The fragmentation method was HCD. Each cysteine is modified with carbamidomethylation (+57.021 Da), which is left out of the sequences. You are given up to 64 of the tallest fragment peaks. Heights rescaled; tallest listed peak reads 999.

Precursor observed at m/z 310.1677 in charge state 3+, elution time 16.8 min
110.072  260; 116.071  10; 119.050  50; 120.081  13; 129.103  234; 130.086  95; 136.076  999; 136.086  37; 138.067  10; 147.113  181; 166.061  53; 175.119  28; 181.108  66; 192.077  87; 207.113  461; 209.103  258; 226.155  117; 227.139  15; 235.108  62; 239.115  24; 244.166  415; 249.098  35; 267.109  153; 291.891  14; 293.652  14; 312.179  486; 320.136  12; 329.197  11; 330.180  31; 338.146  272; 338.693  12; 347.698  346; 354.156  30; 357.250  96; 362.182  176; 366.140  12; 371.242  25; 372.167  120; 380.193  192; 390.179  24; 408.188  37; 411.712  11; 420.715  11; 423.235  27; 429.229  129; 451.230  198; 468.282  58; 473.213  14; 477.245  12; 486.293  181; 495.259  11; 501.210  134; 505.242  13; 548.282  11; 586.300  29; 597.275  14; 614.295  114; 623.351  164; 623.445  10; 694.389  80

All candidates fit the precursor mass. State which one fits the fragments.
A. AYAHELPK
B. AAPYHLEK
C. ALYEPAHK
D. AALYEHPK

AYAHELPK (A).

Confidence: secure
Assigned peaks:
m/z 110.072: Imm-H
m/z 129.103: y1-H2O
m/z 130.086: y1-NH3
m/z 136.076: Imm-Y
m/z 147.113: y1
m/z 181.108: int AH-CO
m/z 207.113: a2
m/z 209.103: int AH
m/z 226.155: y2-H2O
m/z 227.139: y2-NH3
m/z 235.108: b2
m/z 239.115: int HE-CO
m/z 244.166: y2
m/z 249.098: int HE-H2O
m/z 267.109: int HE
m/z 312.179: y5++
m/z 320.136: int AHE-H2O
m/z 338.146: int AHE
m/z 338.693: y6-H2O++
m/z 347.698: y6++
m/z 357.250: y3
m/z 362.182: int HEL-H2O
m/z 372.167: int YAH
m/z 380.193: int HEL
m/z 420.715: y7-NH3++
m/z 429.229: y7++
m/z 451.230: int AHEL
m/z 468.282: y4-H2O
m/z 477.245: int HELP
m/z 486.293: y4
m/z 501.210: int YAHE
m/z 623.351: y5
m/z 694.389: y6